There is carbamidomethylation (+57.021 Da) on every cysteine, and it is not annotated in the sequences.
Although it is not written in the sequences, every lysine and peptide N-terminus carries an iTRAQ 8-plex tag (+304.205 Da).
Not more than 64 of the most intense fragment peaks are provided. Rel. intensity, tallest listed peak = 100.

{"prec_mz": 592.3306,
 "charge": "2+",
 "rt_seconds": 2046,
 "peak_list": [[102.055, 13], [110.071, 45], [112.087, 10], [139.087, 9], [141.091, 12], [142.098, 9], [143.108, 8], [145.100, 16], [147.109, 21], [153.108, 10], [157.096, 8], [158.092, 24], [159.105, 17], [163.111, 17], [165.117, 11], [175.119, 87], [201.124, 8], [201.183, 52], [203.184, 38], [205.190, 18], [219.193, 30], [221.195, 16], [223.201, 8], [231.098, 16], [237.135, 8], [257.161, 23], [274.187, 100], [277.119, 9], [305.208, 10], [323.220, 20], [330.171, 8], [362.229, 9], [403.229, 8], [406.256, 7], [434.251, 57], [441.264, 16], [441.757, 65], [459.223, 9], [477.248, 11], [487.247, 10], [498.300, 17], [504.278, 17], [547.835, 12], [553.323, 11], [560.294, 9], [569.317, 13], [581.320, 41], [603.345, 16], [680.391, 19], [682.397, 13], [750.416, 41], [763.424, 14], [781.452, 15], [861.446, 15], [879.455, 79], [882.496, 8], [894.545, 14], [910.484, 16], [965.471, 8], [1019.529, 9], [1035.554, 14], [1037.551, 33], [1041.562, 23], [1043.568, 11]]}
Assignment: EFVTEVR (prob. 0.99)
Mods: only the fixed ones | Chemical formula: C46[13C]7H86N13[15N]O16 | Calculated monoisotopic mass: 1182.6551 Da | Error: -7.2 ppm | Intensity explained: 38% | Bond coverage: 6 of 6 | Neutral mass: 1182.647 Da
Peak identities: 102.055 [immonium E], 112.087 [immonium R-NH3], 158.092 [y1-NH3+], 175.119 [y1+], 257.161 [y2-NH3+], 274.187 [y2+], 403.229 [y3+], 406.256 [a1+], 434.251 [b1+], 487.247 [y4-NH3+], 504.278 [y4+], 553.323 [a2+], 581.320 [b2+], 603.345 [y5+], 680.391 [b3+], 750.416 [y6+], 763.424 [b4-H2O+], 910.484 [b5+]

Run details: Species of origin: Capra hircus. Sample details: strain: Anhui white goat; material: ovary; itraq mix: prepubertal and pubertal ovaries. Digestion: trypsin. Analysis was carried out on Q Exactive HF.